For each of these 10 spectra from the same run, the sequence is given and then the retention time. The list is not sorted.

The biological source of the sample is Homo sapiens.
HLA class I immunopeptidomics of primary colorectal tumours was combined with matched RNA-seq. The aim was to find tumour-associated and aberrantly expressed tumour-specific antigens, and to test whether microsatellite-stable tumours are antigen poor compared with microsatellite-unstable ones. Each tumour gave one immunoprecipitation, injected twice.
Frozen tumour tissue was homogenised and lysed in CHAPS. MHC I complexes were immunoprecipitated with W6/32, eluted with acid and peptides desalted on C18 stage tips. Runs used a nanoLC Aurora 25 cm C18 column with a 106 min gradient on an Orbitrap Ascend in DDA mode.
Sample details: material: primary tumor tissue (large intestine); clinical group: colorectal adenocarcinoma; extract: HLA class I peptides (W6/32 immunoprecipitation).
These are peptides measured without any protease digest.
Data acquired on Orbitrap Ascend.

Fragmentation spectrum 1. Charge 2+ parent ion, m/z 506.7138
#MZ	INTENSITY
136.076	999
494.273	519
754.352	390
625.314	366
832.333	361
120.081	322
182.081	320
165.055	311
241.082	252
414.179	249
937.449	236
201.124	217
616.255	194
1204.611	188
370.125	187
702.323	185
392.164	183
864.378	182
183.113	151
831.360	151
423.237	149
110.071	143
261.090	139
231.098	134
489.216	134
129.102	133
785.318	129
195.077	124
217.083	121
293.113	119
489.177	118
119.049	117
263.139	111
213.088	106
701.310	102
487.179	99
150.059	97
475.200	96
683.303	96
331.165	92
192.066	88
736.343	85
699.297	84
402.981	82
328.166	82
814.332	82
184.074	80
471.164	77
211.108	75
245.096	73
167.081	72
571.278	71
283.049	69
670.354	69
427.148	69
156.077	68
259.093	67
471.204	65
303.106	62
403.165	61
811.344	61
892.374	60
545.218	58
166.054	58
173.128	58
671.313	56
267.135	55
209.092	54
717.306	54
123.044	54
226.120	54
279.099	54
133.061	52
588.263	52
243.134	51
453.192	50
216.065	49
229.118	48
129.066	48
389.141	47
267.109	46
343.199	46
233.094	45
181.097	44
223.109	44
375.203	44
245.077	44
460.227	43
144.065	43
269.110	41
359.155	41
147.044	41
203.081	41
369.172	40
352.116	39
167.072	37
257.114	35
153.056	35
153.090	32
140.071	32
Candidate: FEHMATNY - 98%
Labelled peaks: {"Imm-H": 110.071, "Imm-F": 120.081, "Imm-Y": 136.076, "y1": 182.081, "y2-NH3": 279.099, "b6(2+)": 359.155, "b3": 414.179, "b4": 545.218, "a5": 588.263, "b5": 616.255, "b6-H2O": 699.297, "b6": 717.306}
Likely interfering peptide: EEEMARTF/2 at m/z 506.72, with b2 259.093, y2 267.135, y3 423.237, y4 494.273, y5 625.314, y6 754.352
RT (min): 46.9

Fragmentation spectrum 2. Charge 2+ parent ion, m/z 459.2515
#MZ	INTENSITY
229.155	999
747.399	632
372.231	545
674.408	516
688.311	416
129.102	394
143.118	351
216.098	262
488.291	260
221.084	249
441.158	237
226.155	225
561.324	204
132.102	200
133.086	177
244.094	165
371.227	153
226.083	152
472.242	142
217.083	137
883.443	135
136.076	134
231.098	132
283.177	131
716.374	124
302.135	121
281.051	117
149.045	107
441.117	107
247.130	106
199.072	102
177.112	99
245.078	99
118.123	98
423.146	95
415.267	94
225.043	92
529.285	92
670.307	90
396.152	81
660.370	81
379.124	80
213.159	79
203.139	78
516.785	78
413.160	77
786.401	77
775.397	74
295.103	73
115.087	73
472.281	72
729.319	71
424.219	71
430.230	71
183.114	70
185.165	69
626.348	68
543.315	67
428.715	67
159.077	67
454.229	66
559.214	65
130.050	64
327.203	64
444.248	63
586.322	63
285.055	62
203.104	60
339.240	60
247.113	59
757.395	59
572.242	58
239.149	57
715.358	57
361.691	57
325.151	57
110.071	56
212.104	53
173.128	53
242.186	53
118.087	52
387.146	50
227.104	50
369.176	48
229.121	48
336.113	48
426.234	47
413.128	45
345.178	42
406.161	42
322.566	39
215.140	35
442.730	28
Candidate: NEIKTEAL - 95%
Labelled peaks: {"y1": 132.102, "y2": 203.139, "a2": 216.098, "b2-H2O": 226.083, "b2": 244.094, "y5-H2O": 543.315, "y5": 561.324, "b5": 586.322, "y6": 674.408, "b6": 715.358, "b7": 786.401}
RT (min): 41.2

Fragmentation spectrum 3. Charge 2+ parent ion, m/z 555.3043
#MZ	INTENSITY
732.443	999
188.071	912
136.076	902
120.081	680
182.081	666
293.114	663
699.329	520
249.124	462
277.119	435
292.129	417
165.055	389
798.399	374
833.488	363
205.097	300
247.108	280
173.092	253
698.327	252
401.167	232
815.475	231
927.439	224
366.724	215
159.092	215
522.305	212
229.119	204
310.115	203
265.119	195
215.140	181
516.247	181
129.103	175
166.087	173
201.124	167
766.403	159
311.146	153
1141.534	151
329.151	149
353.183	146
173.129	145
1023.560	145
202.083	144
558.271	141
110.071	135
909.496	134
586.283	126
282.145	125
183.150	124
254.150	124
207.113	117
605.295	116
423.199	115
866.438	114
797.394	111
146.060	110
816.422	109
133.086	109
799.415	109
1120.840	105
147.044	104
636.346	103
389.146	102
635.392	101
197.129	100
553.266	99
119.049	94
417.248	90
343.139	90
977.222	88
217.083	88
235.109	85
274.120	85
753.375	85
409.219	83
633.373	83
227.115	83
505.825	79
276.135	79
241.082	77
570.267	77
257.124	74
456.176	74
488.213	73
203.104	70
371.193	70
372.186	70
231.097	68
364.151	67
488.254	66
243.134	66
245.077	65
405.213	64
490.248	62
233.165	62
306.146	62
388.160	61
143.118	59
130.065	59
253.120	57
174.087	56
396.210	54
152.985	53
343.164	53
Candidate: FETPILARY - 98%
Labelled peaks: {"Imm-F": 120.081, "Imm-Y": 136.076, "y1": 182.081, "a2": 249.124, "b2": 277.119, "y6(2+)": 366.724, "y3": 409.219, "y7(2+)": 417.248, "y4": 522.305, "y5": 635.392, "y6": 732.443, "y7-H2O": 815.475, "y7": 833.488}
RT (min): 84.3

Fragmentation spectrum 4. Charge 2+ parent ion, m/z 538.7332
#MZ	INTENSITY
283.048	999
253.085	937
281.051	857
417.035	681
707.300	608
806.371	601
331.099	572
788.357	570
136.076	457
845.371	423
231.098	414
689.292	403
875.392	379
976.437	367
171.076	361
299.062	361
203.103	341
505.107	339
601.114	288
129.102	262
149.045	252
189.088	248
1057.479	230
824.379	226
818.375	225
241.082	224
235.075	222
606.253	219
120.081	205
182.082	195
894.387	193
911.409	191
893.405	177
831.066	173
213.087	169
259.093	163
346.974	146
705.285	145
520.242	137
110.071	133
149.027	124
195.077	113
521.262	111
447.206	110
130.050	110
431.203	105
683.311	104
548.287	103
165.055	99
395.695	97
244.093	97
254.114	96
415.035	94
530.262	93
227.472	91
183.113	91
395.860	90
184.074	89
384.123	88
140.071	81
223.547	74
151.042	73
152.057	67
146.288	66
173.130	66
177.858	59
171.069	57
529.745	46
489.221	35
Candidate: EELDHTVSM[Oxidation] - 99%
Labelled peaks: {"Imm-H": 110.071, "y2-CH4SO": 189.088, "a2": 231.098, "y2-H2O": 235.075, "b2-H2O": 241.082, "y2": 253.085, "b2": 259.093, "b8-H2O(2+)": 447.206, "b5-H2O": 606.253, "y6": 705.285, "b6-H2O": 707.300, "b7-H2O": 806.371, "y7": 818.375, "b7": 824.379, "b8-H2O": 893.405, "b8": 911.409}
RT (min): 28.4

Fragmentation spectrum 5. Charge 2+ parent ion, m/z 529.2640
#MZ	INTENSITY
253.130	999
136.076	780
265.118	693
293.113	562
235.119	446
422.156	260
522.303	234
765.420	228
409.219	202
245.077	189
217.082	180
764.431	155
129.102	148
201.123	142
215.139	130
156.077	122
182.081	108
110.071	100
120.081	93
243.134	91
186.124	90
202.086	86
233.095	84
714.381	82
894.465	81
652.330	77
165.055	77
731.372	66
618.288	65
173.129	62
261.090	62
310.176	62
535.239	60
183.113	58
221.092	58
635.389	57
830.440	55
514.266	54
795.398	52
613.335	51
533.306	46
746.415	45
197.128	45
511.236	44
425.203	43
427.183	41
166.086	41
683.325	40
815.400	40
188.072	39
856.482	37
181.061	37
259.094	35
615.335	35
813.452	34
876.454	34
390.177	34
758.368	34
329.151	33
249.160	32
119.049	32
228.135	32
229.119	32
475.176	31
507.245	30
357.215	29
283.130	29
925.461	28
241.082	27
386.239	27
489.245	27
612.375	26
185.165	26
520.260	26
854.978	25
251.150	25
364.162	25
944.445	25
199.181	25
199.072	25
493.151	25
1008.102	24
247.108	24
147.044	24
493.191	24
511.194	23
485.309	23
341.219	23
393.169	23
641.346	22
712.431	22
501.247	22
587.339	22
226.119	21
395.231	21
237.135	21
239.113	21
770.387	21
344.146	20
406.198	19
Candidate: YEINIDKY - 95%
Labelled peaks: {"Imm-Y": 136.076, "y1": 182.081, "a2": 265.118, "b2": 293.113, "y2": 310.176, "internal INI": 341.219, "internal IDK": 357.215, "b3": 406.198, "y3": 425.203, "p-H2O(2+)": 520.260, "y5": 652.330, "y6": 765.420, "b7": 876.454, "y7": 894.465}
Likely interfering peptide: YEEILGVPH/2 at m/z 528.77, with y1 156.077, y2 253.130, y4 409.219, b3 422.156, y5 522.303, b4 535.239, y6 635.389, y7 764.431
RT (min): 70.2

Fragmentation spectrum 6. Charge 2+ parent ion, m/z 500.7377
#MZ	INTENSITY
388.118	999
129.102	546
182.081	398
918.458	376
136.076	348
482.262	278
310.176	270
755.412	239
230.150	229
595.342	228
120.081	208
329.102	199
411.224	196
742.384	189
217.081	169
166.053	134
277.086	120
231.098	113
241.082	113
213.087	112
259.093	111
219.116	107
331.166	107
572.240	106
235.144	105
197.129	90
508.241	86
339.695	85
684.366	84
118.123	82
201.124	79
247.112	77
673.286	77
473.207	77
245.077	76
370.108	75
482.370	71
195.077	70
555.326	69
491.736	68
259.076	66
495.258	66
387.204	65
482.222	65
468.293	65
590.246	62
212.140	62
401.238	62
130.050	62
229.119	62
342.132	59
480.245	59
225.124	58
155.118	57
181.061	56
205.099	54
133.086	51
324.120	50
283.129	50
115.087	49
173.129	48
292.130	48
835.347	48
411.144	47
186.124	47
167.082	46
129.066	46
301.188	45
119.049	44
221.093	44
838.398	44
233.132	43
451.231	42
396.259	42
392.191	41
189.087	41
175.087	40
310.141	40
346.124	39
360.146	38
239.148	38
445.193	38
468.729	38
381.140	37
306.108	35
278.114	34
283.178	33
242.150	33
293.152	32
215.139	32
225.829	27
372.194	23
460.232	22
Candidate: EEM[Oxidation]LATKY - 99%
Labelled peaks: {"Imm-Y": 136.076, "y1": 182.081, "a2": 231.098, "b2-H2O": 241.082, "b2": 259.093, "internal ATK-H2O": 283.178, "y2-NH3": 293.152, "internal ATK": 301.188, "y2": 310.176, "b3-CH4SO": 342.132, "b3-H2O": 388.118, "y3": 411.224, "y4": 482.262, "p-H2O(2+)": 491.736, "b5-H2O": 572.240, "b5": 590.246, "y5": 595.342, "b6-H2O": 673.286, "y6": 742.384}
RT (min): 37.1

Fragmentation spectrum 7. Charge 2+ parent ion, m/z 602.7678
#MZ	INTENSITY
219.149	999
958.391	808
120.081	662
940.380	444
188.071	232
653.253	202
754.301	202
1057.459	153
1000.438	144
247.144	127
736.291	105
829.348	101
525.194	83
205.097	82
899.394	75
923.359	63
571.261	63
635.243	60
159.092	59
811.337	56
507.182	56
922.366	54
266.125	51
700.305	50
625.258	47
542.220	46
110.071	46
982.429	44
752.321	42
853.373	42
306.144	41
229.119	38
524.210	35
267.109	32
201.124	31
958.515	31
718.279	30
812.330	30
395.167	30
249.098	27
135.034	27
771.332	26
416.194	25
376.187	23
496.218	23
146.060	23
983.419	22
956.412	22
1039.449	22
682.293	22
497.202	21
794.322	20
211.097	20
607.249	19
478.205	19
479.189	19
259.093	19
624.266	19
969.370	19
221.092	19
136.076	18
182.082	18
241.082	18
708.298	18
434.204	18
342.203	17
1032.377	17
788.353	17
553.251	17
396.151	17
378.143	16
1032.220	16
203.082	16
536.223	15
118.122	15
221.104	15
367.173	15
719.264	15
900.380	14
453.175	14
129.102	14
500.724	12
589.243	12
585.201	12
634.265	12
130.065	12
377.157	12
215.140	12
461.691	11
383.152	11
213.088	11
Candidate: FVEEEHQTW - 99%
Labelled peaks: {"Imm-H": 110.071, "Imm-F": 120.081, "Imm-W": 159.092, "internal VE-CO": 201.124, "y1": 205.097, "a2": 219.149, "internal VE": 229.119, "internal EE-H2O": 241.082, "b2": 247.144, "internal EH-H2O": 249.098, "internal EE": 259.093, "internal HQ": 266.125, "internal EH": 267.109, "y2": 306.144, "internal HQT": 367.173, "b3": 376.187, "internal EHQ-H2O": 377.157, "internal EEH-H2O": 378.143, "internal EHQ": 395.167, "internal EEH": 396.151, "y3-H2O": 416.194, "y3": 434.204, "internal EHQT": 496.218, "b8(2+)": 500.724, "internal EEHQ": 524.210, "internal EEEH": 525.194, "y4-H2O": 553.251, "y4": 571.261, "y5-H2O": 682.293, "y5": 700.305, "b6": 771.332, "y6-H2O": 811.337, "y6-NH3": 812.330, "y6": 829.348, "b7": 899.394, "y7-H2O": 940.380, "y7": 958.391, "b8-H2O": 982.429, "b8-NH3": 983.419, "b8": 1000.438, "y8-H2O": 1039.449, "y8": 1057.459}
RT (min): 56.2

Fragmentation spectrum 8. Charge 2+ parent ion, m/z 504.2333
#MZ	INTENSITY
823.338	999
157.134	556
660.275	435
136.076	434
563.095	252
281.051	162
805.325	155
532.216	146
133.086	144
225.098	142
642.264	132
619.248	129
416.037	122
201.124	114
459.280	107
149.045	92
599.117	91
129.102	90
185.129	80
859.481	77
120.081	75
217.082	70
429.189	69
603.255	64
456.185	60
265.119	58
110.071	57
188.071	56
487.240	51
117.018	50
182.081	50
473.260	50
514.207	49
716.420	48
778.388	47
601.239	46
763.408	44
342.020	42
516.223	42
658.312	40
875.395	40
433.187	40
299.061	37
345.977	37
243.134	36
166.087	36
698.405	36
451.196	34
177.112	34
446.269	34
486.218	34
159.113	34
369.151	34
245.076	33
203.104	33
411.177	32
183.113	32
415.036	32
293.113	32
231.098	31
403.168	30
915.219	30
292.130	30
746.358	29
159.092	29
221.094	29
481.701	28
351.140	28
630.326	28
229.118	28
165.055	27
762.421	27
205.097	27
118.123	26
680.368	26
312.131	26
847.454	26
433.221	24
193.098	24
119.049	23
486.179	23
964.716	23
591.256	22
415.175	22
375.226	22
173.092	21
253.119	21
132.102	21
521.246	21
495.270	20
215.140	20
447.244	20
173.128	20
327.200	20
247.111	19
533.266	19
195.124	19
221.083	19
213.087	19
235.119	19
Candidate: AIYGSSHSW - 99%
Labelled peaks: {"Imm-H": 110.071, "Imm-Y": 136.076, "a2": 157.134, "Imm-W": 159.092, "b2": 185.129, "internal YG-CO": 193.098, "y1": 205.097, "internal YG": 221.094, "internal SH": 225.098, "y2": 292.130, "internal SSH": 312.131, "internal GSSH": 369.151, "y7-H2O(2+)": 403.168, "y3-H2O": 411.177, "y3": 429.189, "y4": 516.223, "y5": 603.255, "y6-H2O": 642.264, "y6": 660.275, "y7-H2O": 805.325, "y7": 823.338}
RT (min): 56.2

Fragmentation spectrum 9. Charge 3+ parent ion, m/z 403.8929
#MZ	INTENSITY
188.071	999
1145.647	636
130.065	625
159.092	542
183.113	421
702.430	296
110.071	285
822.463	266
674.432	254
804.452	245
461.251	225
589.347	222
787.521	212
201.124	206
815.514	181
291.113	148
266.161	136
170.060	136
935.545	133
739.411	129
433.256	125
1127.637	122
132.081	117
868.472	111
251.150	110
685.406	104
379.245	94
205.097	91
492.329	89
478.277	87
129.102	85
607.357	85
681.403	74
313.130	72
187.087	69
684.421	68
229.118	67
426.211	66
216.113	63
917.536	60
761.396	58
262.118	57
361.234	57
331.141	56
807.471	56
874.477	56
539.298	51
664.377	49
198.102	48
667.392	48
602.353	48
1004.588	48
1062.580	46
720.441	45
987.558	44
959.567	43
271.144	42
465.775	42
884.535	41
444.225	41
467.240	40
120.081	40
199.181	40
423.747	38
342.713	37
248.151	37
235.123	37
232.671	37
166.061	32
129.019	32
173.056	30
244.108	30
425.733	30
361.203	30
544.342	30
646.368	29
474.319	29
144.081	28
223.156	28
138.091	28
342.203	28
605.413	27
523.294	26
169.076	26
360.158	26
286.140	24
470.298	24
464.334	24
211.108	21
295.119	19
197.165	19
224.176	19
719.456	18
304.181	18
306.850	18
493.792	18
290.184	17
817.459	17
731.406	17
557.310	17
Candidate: EVIHKLLDGW - 99%
Labelled peaks: {"Imm-H": 110.071, "Imm-W": 159.092, "y1-H2O": 187.087, "a2": 201.124, "y1": 205.097, "b2-H2O": 211.108, "b2": 229.118, "y2-H2O": 244.108, "y2": 262.118, "internal LDG": 286.140, "b5(2+)": 304.181, "b3": 342.203, "internal IHK": 379.245, "y7-H2O(2+)": 425.733, "b4-H2O": 461.251, "b8-H2O(2+)": 465.775, "internal KLLD": 470.298, "internal IHKL": 492.329, "b5-H2O": 589.347, "b5": 607.357, "b6-H2O": 702.430, "b6": 720.441, "y6": 731.406, "b7-H2O": 815.514, "y7": 868.472, "b9-H2O": 987.558}
RT (min): 90.2

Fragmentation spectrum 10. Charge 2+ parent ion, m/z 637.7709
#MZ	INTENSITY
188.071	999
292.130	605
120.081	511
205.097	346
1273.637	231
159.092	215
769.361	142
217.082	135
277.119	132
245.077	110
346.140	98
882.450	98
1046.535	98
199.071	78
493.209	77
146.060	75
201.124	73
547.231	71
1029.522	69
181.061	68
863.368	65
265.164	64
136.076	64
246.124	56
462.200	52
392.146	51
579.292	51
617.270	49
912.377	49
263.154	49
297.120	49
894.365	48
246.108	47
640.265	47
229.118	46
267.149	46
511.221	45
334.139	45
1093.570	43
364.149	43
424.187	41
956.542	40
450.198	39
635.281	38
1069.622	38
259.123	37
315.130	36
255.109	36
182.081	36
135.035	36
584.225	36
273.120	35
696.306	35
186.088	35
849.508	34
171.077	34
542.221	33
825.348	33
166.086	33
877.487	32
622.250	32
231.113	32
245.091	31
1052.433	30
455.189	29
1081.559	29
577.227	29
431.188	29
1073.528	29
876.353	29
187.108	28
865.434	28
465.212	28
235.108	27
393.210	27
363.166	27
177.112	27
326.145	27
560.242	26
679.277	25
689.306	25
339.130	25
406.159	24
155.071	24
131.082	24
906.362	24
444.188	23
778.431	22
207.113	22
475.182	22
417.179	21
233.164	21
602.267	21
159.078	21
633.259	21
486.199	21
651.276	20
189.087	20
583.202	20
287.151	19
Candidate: ESFFEGQSASW - 99%
Labelled peaks: {"Imm-F": 120.081, "Imm-W": 159.092, "a2": 189.087, "b2-H2O": 199.071, "y1": 205.097, "b2": 217.082, "internal SAS": 246.108, "internal GQS-H2O": 255.109, "internal GQS": 273.120, "y2": 292.130, "internal EGQ-H2O": 297.120, "internal EGQ": 315.130, "internal FEG": 334.139, "b3-H2O": 346.140, "y3": 363.166, "b3": 364.149, "internal FFE": 424.187, "y4": 450.198, "internal FEGQ": 462.200, "b4-H2O": 493.209, "b4": 511.221, "y5-H2O": 560.242, "y6-H2O": 617.270, "b5-H2O": 622.250, "y6": 635.281, "b5": 640.265, "b6-H2O": 679.277, "b7": 825.348, "b8-H2O": 894.365, "b8": 912.377, "b10-H2O": 1052.433}
RT (min): 99.1